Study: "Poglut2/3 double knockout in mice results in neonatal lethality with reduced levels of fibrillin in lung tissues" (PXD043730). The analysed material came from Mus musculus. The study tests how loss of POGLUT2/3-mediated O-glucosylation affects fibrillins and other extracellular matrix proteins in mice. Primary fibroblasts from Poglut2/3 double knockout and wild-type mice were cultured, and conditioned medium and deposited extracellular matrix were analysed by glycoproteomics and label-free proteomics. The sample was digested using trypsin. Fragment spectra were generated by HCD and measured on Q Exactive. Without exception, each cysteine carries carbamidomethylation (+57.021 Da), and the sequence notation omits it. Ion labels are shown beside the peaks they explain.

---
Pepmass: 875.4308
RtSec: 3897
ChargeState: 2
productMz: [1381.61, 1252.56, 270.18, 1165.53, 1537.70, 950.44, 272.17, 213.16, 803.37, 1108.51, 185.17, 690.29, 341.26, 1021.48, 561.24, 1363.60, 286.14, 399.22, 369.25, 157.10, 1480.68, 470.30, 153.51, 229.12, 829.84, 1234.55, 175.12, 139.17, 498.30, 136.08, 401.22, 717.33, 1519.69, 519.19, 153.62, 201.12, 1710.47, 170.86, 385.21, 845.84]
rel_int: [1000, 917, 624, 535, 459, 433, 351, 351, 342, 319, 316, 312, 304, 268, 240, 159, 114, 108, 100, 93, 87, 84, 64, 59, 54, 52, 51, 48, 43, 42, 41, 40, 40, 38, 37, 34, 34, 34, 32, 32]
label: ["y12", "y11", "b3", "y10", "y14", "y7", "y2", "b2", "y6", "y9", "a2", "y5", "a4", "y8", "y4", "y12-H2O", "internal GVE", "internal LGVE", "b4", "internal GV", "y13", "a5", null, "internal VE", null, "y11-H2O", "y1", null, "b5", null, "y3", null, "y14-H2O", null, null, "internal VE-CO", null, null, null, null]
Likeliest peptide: VLGVESGSAFLECEPR
Estimated probability: 0.99
Calculated monoisotopic mass: 1748.8403 Da
Matched intensity: 95%
Source protein: Semaphorin-3B (Sema3b, Q62177)
Species: Mus musculus
Neutral mass: 1748.847 Da
Stretches of unproven order: V1-L2